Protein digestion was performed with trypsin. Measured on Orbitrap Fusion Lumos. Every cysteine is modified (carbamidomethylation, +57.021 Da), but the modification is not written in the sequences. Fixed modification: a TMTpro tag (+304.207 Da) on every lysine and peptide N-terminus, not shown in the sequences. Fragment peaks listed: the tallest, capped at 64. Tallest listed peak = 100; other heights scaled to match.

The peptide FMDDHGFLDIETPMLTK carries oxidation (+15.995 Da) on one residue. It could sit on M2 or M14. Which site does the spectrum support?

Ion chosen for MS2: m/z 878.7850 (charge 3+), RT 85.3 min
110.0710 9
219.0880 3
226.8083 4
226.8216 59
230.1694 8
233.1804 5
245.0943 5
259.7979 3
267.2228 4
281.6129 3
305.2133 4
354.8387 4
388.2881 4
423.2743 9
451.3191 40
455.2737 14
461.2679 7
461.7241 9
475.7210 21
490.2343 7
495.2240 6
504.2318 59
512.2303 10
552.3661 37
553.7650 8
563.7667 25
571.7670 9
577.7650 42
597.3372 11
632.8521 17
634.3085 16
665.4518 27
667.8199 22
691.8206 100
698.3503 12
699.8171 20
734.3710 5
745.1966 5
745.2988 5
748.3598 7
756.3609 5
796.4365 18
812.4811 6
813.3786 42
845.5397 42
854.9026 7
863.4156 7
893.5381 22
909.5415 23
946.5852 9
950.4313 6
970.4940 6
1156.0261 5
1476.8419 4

Localization to M14 is in line with b6^2+ at 504.2318, b9^2+ at 691.8206 and b4 at 813.3786; localization to M2 is not. Site = M14; peptide = FMDDHGFLDIETPM(ox)LTK.

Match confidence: 0.99
Peaks accounted for:
* 110.0710 = Imm-H
* 245.0943 = PM(ox) internal
* 305.2133 = whole tag
* 423.2743 = y5-CH4SO^2+
* 451.3191 = y1
* 455.2737 = y5^2+
* 475.7210 = b5^2+
* 495.2240 = b6-H2O^2+
* 504.2318 = b6^2+
* 552.3661 = y2
* 577.7650 = b7^2+
* 634.3085 = b8^2+
* 665.4518 = y3
* 691.8206 = b9^2+
* 698.3503 = b3
* 748.3598 = b10^2+
* 812.4811 = y4
* 813.3786 = b4
* 845.5397 = y5-CH4SO
* 863.4156 = b12^2+
* 909.5415 = y5
* 946.5852 = y6-CH4SO
* 950.4313 = b5